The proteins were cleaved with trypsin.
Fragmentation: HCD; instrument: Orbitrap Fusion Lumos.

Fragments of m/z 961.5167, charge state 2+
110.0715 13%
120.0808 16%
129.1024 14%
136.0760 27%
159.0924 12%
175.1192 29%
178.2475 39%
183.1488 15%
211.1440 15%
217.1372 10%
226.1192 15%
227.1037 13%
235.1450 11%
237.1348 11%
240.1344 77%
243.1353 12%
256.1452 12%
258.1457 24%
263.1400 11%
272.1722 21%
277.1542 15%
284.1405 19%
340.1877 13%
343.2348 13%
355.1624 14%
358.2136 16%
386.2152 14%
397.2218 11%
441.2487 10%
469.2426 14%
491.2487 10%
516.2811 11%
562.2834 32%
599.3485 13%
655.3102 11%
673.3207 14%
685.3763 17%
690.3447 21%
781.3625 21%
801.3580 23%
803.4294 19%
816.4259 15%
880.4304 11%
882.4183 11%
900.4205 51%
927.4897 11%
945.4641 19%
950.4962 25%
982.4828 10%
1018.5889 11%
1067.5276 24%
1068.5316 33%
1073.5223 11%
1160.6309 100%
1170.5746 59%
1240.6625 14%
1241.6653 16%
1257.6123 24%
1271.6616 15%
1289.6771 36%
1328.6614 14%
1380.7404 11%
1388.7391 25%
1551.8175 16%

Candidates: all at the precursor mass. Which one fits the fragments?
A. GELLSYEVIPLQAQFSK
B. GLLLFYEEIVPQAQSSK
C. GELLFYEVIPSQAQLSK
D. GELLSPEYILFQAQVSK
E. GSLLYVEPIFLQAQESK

GSLLYVEPIFLQAQESK, option E.

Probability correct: 0.99
Ion assignments: 1160.6309 is y10; 240.1344 is b3-18; 1289.6771 is y11; 562.2834 is y5; 136.0760 is imm(Y); 950.4962 is y8; 1388.7391 is y12; 258.1457 is b3; 690.3447 is y6; 803.4294 is y7; 120.0808 is imm(F); 1551.8175 is y13; 358.2136 is int(PIF); 1271.6616 is y11-18; 129.1024 is y1-18; 673.3207 is y6-17; 340.1877 is int(EPI); 516.2811 is b5-18; 441.2487 is int(LQAQ); 491.2487 is y4
Likely also present: VHSTFDNVPWLEEASPQEMWINPR [z=3] - 175.1192 is y1; 237.1348 is b2; 272.1722 is y2; 386.2152 is y3; 685.3763 is y5; 801.3580 is b7; 816.4259 is y6; 900.4205 is b8; 945.4641 is y7; 1073.5223 is y8; 1170.5746 is y9; 1257.6123 is y10